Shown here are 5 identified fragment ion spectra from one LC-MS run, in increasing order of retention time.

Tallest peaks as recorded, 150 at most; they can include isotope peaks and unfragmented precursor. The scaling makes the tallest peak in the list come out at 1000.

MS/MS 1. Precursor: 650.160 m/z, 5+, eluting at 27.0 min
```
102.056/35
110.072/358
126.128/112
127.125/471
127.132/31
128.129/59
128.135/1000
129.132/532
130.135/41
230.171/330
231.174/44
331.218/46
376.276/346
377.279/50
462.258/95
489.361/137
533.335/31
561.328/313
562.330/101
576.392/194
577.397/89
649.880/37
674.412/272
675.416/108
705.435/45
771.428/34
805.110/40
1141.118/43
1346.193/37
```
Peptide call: [TMT6plex]-TMVIHEK[TMT6plex]EDDLGK[TMT6plex]GGNEESLK[TMT6plex] isolated at M+1, probability 85%
Calculated monoisotopic mass: 3244.7785 Da
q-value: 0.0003
Protein: Superoxide dismutase [Cu-Zn] (sod1, O73872)
Location: 117-137
Order not shown by the fragments: H5-D9, D10-E17
Matched peaks: imm E = 102.056, imm H = 110.072, reporter = 126.128, reporter = 127.125, reporter = 127.132, reporter = 128.129, reporter = 128.135, reporter = 129.132, reporter = 130.135, tag ion = 230.171, tag ion isotope = 231.174, b1 = 331.218, y1 = 376.276, y1 isotope = 377.279, b2 = 462.258, y2 = 489.361, a3 = 533.335, b3 = 561.328, b3 isotope = 562.330, y3 = 576.392, y3 isotope = 577.397, b4 = 674.412, b4 isotope = 675.416, y4 = 705.435, b9++ = 771.428

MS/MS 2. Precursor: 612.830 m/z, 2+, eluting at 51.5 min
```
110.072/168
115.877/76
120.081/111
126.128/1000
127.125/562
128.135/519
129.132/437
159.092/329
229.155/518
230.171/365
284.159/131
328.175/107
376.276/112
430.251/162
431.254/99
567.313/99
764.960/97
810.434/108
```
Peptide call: [TMT6plex]-AEHSVGWPL, probability 99%
Calculated monoisotopic mass: 1223.6502 Da
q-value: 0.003
Protein: Electron transfer flavoprotein-ubiquinone oxidoreductase (etfdh, Q66I16)
Location: 291-299
Cleavage: one end was not made by the enzyme
Order not shown by the fragments: A1-E2, S4-G6, P8-L9
Matched peaks: imm H = 110.072, reporter = 126.128, reporter = 127.125, reporter = 128.135, reporter = 129.132, imm W = 159.092, y2 = 229.155, tag ion = 230.171, b2 = 430.251, b2 isotope = 431.254, b3 = 567.313, b6 = 810.434

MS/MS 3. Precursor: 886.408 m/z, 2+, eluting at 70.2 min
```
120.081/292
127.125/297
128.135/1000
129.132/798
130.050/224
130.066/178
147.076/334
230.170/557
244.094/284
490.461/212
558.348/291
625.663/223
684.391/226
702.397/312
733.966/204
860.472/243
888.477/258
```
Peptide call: [TMT6plex]-SQLGSWMSEQDFQ, probability 85%
Calculated monoisotopic mass: 1770.8086 Da
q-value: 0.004
Protein: phosphoenolpyruvate carboxykinase (GTP) (pck2, Q6P3H6)
Location: 120-132
Cleavage: one end was not made by the enzyme
Order not shown by the fragments: S1-L3, G4-S5, M7-F12
Matched peaks: imm F = 120.081, reporter = 127.125, reporter = 128.135, reporter = 129.132, y1 = 147.076, tag ion = 230.170, internal-QD = 244.094, b3 = 558.348, b5-H2O = 684.391, b5 = 702.397, b6 = 888.477

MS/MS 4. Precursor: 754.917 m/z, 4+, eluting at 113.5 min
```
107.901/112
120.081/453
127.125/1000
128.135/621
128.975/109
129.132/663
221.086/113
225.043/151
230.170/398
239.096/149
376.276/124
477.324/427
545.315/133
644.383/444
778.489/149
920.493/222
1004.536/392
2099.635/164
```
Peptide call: [TMT6plex]-VESVFETIVEEK[TMT6plex]EEESTLTK[TMT6plex] isolated at M+3, probability 90%
Calculated monoisotopic mass: 3012.6363 Da
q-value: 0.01
Protein: Hypoxia up-regulated protein 1 (hyou1, Q7ZUW2)
Location: 546-565
Order not shown by the fragments: V1-S3, F5-E6, T7-E15, S16-L18
Matched peaks: imm F = 120.081, reporter = 127.125, reporter = 128.135, reporter = 129.132, tag ion = 230.170, y1 = 376.276, y2 = 477.324, b3 = 545.315, b4 = 644.383, y5 = 778.489, b6 = 920.493

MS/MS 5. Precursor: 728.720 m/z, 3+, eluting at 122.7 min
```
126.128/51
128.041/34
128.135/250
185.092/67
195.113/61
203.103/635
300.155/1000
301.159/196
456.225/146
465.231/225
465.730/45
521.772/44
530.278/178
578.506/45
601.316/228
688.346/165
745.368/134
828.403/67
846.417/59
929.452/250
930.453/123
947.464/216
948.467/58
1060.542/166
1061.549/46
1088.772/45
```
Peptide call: [TMT6plex]-EGNASGTTLLDALDAILPPS, probability 90%
Calculated monoisotopic mass: 2183.1524 Da
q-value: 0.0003
Protein: Elongation factor 1-alpha (eef1a, Q92005)
Location: 220-239
Cleavage: one end was not made by the enzyme
Order not shown by the fragments: E1-N3, L10-L17, P19-S20
Matched peaks: reporter = 126.128, reporter = 128.135, y2-H2O = 185.092, internal-PP = 195.113, y2 = 203.103, y3 = 300.155, y3 isotope = 301.159, b3 = 530.278, b4 = 601.316, b5 = 688.346, b6 = 745.368, b7-H2O = 828.403, b7 = 846.417, b8-H2O = 929.452, b8-H2O isotope = 930.453, b8 = 947.464, b8 isotope = 948.467, b9 = 1060.542, b9 isotope = 1061.549

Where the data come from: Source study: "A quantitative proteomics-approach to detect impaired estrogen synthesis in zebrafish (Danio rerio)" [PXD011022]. The sample is from Danio rerio. Experimental condition: material: liver; time: 21 days exposure. Proteins were proteolysed with trypsin. Instrument of acquisition: Q Exactive.